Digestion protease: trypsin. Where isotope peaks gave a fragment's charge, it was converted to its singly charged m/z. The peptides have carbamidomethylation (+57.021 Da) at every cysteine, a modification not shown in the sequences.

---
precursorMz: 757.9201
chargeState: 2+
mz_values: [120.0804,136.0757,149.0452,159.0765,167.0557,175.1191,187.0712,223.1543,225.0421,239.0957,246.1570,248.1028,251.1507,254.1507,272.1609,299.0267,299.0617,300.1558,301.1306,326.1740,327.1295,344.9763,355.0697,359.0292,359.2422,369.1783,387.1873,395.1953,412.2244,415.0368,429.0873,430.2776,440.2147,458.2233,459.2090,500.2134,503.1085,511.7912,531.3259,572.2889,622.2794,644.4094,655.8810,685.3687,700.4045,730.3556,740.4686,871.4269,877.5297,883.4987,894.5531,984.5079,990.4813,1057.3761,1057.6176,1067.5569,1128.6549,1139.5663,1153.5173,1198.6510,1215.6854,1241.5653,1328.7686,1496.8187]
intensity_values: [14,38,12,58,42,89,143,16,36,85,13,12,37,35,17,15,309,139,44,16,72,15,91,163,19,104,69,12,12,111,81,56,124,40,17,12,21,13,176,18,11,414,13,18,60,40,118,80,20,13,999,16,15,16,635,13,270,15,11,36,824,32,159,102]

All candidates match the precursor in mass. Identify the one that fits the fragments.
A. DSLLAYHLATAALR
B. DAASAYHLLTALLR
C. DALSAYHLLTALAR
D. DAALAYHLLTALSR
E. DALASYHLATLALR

Answer: C
b and y ion matches: 6 for A, 4 for B, 18 for C, 4 for D and 12 for E.

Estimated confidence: 0.99
Fragment matches: 136.0757 [Y immonium], 159.0765 [a2], 175.1191 [y1], 187.0712 [b2], 223.1543 [int HL-CO], 246.1570 [y2], 251.1507 [int HL], 272.1609 [a3], 300.1558 [b3], 301.1306 [int YH], 359.2422 [y3], 369.1783 [b4-H2O], 387.1873 [b4], 430.2776 [y4], 440.2147 [b5-H2O], 458.2233 [b5], 531.3259 [y5], 644.4094 [y6], 655.8810 [y12-H2O(2+)], 700.4045 [y13(2+)], 740.4686 [y7-NH3], 871.4269 [b8], 877.5297 [y8-NH3], 894.5531 [y8], 984.5079 [b9], 1057.6176 [y9], 1067.5569 [b10-H2O], 1128.6549 [y10], 1198.6510 [y11-NH3], 1215.6854 [y11], 1328.7686 [y12]